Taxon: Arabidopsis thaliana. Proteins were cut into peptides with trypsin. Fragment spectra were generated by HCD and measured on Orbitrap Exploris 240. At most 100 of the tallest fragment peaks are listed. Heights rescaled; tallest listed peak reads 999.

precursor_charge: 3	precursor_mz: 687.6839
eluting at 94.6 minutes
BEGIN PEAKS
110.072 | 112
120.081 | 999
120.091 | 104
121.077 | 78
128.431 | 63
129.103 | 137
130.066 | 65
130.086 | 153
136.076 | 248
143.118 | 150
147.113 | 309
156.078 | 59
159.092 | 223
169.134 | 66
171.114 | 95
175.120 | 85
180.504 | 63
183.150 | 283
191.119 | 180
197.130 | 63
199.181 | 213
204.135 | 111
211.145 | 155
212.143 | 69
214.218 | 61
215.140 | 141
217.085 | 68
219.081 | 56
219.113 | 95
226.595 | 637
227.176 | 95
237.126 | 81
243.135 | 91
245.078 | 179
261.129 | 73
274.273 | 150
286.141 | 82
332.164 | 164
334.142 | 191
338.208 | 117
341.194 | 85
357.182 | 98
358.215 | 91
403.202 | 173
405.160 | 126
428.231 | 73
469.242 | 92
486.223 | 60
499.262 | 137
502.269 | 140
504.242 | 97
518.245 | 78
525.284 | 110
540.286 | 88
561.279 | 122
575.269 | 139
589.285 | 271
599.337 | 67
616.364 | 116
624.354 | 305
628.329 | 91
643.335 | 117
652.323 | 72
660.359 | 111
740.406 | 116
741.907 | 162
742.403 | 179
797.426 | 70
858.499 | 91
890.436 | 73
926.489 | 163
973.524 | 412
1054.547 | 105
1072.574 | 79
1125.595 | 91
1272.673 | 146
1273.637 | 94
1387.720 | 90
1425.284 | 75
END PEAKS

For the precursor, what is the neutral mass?
(m/z − 1.00728) × 3 = 2060.030 Da.

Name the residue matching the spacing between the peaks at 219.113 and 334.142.
Observed difference: 115.029. Matching residue: aspartate (D). Residue mass: 115.027.

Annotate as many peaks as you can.
m/z 147.113: y1+
m/z 616.364: y5+
m/z 858.499: y7+
m/z 973.524: y8+
m/z 1072.574: y9+
m/z 1272.673: y11+
m/z 1387.720: y12+
m/z 219.113: b2+
m/z 334.142: b3+
m/z 504.242: b5+
m/z 129.103: y1-H2O+
m/z 130.086: y1-NH3+
m/z 599.337: y5-NH3+
m/z 1125.595: y10-H2O+
m/z 628.329: y11-NH3++
m/z 191.119: a2+
m/z 286.141: internal-ADV
m/z 486.223: internal-DELQ
m/z 120.081: F immonium

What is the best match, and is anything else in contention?
  FADVAGIDEAVDELQELVK | very high

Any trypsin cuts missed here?
No.

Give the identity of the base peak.
At m/z 120.081 the ion is F immonium, which denotes the immonium ion of phenylalanine.

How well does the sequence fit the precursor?
The error is -0.7 ppm, given a calculated m/z of 687.6844.